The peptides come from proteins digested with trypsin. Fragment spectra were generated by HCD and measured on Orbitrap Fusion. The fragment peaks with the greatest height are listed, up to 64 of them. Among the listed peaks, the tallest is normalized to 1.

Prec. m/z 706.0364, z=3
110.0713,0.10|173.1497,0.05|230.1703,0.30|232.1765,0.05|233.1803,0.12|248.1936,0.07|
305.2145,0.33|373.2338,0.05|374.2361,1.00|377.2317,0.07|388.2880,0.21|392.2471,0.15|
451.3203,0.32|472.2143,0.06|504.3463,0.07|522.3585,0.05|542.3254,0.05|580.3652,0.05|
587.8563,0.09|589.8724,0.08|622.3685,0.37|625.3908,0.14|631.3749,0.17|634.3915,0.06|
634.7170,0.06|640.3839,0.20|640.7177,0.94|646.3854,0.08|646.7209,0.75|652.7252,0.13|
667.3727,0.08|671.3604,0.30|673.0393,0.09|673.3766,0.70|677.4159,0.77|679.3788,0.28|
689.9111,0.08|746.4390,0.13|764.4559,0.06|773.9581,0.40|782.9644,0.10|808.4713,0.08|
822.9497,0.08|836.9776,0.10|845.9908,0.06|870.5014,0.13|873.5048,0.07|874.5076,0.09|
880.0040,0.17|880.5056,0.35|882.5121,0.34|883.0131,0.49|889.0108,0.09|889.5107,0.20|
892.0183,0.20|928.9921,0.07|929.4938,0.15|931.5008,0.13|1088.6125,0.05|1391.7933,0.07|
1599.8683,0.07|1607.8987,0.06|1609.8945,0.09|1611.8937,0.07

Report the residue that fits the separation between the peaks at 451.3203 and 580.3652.
Peak-to-peak difference 129.0449; matches glutamate (E), residue mass 129.0426.

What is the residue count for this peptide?
A total of 10 residues.

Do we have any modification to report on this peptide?
Yes, as follows: a TMTpro tag on the N-terminus, phosphorylation on S1, a TMTpro tag on K6, phosphorylation on S7 and a TMTpro tag on K10.

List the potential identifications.
[TMTpro]-S[Phospho]PAEAK[TMTpro]S[Phospho]PEK[TMTpro]
P(correct): 0.99
Alternatives: none found

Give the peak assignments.
451.3203 is y1, 580.3652 is y2, 677.4159 is y3, 822.9497 is y9++, 472.2143 is b1, 746.4390 is y4-H3PO4, 589.8724 is y5-H3PO4++, 625.3908 is y6-H3PO4++, 689.9111 is y7-H3PO4++, 773.9581 is y9-H3PO4++, 542.3254 is b3-H3PO4, 587.8563 is b6-H3PO4++, 673.3766 is precursor-H3PO4+++, 305.2145 is intact tag

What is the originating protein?
Neurofilament heavy polypeptide (Nefh, P19246), residues 783 to 792.

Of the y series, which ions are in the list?
y1, y2, y3 and y9.

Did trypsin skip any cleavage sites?
Missed cleavage count: 1; located after K6.